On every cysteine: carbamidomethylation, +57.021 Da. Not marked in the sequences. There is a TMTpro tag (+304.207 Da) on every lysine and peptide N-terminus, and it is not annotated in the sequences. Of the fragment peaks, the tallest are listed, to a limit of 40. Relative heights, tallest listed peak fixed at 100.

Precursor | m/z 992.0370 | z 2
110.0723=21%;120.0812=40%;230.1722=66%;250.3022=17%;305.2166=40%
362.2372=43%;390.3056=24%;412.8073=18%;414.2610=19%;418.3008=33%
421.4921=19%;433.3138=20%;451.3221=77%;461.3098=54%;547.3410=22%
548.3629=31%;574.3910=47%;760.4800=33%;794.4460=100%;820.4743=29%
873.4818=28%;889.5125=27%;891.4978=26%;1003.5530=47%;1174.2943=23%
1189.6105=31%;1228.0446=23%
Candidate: GVLWENWPMDK
Posterior probability: 0.99
Not ruled out: none found
Modified residues: only the fixed ones
Elemental formula: C80[13C]14H141N17[15N]4O23S
Share of listed intensity explained: 51%
Bond coverage: 8 of 10
Species: Mus musculus
Neutral mass: 1982.059 Da
Stretches of unproven order: P8-D10
Fragment matches: {"cleaved tag": 305.2166, "b1": 362.2372, "a2": 433.3138, "y1": 451.3221, "b2": 461.3098, "b3": 574.3910, "b4": 760.4800, "y4": 794.4460, "b5": 889.5125, "b6": 1003.5530}

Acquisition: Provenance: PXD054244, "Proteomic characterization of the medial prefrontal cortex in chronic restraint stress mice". Biological source: Mus musculus. The sample: material: medial prefrontal cortex. Digestion was done with trypsin. What were the spectra measured on? Orbitrap Fusion Lumos.